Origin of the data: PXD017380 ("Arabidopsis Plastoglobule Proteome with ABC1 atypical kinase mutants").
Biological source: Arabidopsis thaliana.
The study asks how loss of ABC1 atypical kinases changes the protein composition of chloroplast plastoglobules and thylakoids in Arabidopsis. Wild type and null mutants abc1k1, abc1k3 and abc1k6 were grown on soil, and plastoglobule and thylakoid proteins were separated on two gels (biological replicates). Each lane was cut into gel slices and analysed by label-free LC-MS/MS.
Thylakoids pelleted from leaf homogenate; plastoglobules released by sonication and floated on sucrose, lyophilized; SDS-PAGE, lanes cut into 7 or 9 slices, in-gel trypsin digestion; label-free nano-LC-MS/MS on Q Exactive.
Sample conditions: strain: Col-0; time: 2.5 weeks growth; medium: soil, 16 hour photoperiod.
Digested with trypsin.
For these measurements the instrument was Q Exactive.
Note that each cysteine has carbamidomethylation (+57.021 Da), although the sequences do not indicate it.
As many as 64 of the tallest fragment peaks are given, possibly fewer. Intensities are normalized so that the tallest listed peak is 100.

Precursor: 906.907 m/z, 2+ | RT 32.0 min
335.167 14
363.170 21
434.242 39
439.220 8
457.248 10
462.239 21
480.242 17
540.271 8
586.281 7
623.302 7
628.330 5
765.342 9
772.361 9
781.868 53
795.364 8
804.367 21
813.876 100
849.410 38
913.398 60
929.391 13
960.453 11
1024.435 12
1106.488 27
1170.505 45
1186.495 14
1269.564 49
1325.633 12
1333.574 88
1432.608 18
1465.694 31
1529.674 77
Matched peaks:
b4-H2O: 363.170
y3: 439.220
b5-H2O: 462.239
b5: 480.242
y4: 540.271
y12^2+: 765.342
y13^2+: 813.876
y7: 929.391
y9: 1186.495
y10: 1333.574
y11: 1432.608
y12: 1529.674
ID: EGPPVFEQPEM[+31.9898]TYEK (very likely, 85%)
Elemental formula: C80H117N17O29S | Cleavages seen: 8 of 14 | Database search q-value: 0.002